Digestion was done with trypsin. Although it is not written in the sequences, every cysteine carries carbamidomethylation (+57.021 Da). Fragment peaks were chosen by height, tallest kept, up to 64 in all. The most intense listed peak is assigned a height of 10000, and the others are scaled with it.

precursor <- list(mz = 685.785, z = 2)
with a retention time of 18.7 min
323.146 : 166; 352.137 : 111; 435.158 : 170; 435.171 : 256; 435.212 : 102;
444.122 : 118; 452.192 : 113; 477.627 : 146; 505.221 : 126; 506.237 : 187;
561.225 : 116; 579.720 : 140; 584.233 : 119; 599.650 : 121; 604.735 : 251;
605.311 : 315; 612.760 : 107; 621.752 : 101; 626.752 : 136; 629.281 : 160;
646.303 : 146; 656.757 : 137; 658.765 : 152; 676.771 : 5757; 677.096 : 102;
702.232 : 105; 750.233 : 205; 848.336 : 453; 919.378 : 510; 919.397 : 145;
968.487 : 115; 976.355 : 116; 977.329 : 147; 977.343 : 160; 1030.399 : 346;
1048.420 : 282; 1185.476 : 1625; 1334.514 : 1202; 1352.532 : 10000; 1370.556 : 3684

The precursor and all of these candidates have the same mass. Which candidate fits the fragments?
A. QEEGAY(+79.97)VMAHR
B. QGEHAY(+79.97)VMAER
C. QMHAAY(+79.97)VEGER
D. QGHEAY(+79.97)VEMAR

QGHEAY(+79.97)VEMAR, option D.

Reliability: confident, 99%
Explained peaks: 323.146 is b3; 435.158 is b4-NH3; 452.192 is b4; 505.221 is b5-H2O; 506.237 is y4; 584.233 is y9-H2O(2+); 605.311 is y5; 621.752 is y10(2+); 676.771 is precursor-H2O(2+); 848.336 is y6; 919.378 is y7; 976.355 is b8-H2O; 977.343 is b8-NH3; 1030.399 is y8-H2O; 1048.420 is y8; 1185.476 is y9; 1370.556 is precursor